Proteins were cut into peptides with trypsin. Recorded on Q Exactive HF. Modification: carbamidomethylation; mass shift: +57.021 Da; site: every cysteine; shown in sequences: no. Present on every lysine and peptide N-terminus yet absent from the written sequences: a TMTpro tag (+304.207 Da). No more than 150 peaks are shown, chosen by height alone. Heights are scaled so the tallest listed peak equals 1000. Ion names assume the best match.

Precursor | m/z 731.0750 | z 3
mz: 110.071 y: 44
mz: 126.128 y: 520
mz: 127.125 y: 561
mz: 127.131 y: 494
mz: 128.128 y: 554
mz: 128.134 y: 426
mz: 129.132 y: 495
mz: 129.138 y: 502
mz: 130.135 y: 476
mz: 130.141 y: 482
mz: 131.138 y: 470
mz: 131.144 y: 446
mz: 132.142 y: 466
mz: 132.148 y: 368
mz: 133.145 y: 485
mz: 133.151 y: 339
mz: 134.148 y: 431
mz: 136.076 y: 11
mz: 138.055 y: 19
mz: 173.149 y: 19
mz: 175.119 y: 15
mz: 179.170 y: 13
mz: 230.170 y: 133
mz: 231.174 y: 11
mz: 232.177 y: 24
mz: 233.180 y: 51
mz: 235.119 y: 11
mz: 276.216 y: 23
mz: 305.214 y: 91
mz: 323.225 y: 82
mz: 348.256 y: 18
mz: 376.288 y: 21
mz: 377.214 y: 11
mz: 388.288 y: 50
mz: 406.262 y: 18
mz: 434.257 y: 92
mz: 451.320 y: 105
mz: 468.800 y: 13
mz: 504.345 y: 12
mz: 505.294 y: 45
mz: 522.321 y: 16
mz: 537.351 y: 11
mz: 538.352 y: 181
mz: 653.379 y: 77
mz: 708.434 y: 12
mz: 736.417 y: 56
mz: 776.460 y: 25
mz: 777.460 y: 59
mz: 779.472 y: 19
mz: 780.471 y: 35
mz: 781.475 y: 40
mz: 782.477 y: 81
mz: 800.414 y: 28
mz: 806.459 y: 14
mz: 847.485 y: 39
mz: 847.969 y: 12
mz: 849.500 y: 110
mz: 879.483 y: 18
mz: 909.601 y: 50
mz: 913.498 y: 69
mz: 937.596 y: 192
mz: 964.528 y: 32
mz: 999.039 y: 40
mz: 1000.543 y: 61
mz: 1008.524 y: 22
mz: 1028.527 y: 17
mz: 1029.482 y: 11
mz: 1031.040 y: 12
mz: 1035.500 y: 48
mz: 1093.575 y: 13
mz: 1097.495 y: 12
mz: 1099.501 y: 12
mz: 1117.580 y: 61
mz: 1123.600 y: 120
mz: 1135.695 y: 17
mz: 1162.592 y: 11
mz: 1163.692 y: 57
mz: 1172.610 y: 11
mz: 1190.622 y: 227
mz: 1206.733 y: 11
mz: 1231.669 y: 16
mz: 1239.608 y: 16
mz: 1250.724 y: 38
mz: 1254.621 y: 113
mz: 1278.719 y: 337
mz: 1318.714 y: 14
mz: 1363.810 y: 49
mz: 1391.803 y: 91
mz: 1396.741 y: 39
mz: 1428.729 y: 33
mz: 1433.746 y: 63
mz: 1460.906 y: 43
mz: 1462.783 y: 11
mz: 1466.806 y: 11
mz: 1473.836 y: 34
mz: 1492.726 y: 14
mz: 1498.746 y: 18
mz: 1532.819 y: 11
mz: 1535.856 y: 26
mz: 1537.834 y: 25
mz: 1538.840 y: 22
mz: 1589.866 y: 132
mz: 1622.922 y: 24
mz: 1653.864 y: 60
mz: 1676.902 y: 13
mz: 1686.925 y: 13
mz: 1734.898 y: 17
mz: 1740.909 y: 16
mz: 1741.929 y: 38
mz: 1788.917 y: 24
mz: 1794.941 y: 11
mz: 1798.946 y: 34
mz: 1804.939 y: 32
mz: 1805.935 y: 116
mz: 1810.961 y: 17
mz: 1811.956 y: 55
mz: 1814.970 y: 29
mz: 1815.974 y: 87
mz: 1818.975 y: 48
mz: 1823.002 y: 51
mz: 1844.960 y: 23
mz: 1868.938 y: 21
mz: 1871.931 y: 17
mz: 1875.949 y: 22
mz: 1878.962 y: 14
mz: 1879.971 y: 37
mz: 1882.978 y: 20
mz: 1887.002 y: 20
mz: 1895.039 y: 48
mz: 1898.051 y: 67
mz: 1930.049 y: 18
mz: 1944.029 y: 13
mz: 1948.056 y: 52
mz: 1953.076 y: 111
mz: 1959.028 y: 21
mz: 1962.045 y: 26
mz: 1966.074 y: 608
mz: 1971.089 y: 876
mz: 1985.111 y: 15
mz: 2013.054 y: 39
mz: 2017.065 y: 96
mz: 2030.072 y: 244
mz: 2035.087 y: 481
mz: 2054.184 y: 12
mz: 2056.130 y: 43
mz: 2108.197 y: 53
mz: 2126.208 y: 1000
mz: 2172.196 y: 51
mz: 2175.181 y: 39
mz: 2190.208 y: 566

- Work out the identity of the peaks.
  tag reporter 127.125, tag reporter 128.128, tag reporter 126.128, tag reporter 129.138, tag reporter 129.132, tag reporter 127.131, tag reporter 133.145, tag reporter 130.141, tag reporter 130.135, tag reporter 131.138, tag reporter 132.142, tag reporter 131.144, tag reporter 134.148, tag reporter 128.134, tag reporter 132.148, tag reporter 133.151, b6 1278.719, y8-CH4SO 1190.622, b3 937.596, y2 538.352, b9-CH4SO 1589.866, y8 1254.621, y5-CH4SO 849.500, y1 451.320, b1 434.257, b7 1391.803, whole tag 305.214, y3 653.379, y5 913.498, b9 1653.864, b5 1163.692, y4-CH4SO 736.417, a3 909.601, a7 1363.810, b2 505.294, y10-CH4SO^2+ 847.485, a6 1250.724, y6-CH4SO 964.528, y4 800.414, y9-CH4SO 1622.922, a1 406.262, y10^2+ 879.483, a5 1135.695, y6 1028.527, b10 1740.909, y7-CH4SO 1093.575, y9 1686.925, b10-CH4SO 1676.902

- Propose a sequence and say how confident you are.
  EAKPEDLM[+15.9949]DSK (prob. 95%)

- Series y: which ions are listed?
  y1, y2, y3, y4, y5, y6, y8, y9 and y10.

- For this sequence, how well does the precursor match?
  That is an error of +0.4 ppm, since the calculated m/z is 731.0747.